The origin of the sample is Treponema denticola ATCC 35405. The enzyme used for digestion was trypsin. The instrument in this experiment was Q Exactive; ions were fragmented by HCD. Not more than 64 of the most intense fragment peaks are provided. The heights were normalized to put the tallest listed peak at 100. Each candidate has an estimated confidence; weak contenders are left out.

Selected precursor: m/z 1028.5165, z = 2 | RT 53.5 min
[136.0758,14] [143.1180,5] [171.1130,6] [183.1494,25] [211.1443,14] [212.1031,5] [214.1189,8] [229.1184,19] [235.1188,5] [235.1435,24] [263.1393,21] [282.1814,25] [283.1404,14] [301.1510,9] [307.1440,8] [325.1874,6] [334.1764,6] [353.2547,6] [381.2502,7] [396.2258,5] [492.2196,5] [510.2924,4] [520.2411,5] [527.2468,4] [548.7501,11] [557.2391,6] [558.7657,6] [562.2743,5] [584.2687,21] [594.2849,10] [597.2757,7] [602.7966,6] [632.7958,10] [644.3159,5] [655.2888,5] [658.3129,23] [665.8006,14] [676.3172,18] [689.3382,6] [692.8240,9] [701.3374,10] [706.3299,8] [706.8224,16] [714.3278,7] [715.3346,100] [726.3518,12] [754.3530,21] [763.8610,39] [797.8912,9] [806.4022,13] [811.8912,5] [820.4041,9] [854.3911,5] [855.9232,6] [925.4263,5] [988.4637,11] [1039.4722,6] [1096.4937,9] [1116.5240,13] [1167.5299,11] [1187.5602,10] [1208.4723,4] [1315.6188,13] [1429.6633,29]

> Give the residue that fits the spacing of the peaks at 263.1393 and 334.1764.
Observed 71.0371, residue mass 71.0371, matched to alanine (A).

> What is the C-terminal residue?
Valine, V.

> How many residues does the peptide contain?
19 residues long.

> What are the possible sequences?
{"VYAGPEHPHQAQNPIAVEV": "99%"}

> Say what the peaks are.
715.3346: b13++, 763.8610: b14++, 1429.6633: b13, 183.1494: internal-PI-CO, 282.1814: internal-PIA, 235.1435: a2, 658.3129: b12++, 754.3530: b7, 263.1393: b2, 229.1184: y2-H2O, 676.3172: internal-PHQAQN, 706.8224: b13-NH3++, 136.0758: imm Y, 211.1443: internal-PI, 1315.6188: b12, 1116.5240: b10, 988.4637: b9, 594.2849: b11++, 1187.5602: b11, 820.4041: b15++, 706.3299: b13-H2O++, 381.2502: internal-PIAV, 855.9232: b16++, 334.1764: b3, 325.1874: internal-NPI, 558.7657: b10++, 171.1130: internal-AV, 396.2258: internal-NPIA, 811.8912: b15-NH3++, 212.1031: internal-NP, 562.2743: internal-PHQAQ, 235.1188: internal-HP, 143.1180: internal-AV-CO, 510.2924: internal-PIAVE

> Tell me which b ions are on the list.
b2, b3, b7, b9, b10, b11, b12, b13, b14, b15 and b16.